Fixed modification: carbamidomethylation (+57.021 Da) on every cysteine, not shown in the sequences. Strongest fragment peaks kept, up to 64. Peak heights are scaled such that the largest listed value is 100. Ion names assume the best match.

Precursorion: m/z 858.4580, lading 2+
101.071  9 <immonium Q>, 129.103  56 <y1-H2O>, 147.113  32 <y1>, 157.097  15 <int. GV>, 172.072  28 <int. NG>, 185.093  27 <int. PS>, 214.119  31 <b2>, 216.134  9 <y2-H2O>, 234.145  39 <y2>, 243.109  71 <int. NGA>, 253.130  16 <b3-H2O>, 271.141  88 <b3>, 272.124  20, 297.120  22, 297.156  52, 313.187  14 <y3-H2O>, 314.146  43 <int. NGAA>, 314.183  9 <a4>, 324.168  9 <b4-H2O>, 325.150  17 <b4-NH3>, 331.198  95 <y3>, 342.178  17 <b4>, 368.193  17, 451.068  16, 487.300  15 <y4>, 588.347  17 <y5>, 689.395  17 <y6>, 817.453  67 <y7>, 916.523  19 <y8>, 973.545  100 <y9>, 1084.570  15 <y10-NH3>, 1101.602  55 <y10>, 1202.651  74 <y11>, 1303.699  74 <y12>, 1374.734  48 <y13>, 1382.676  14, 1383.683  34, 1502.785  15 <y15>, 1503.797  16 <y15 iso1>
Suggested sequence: VNGAATTQGVQTTRPSK, very strong
Modifications: none
Molecular formula: C70H122N24O26
Error: +3.1 ppm
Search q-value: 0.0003
Precursor neutral mass: 1714.901 Da
Stretches of unproven order: V1-N2

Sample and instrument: The sample was taken from Equus caballus. Sample conditions: material: synovial fluid; extract: native (no depletion). The digesting enzyme was trypsin. Tandem mass spectra were obtained on Q Exactive.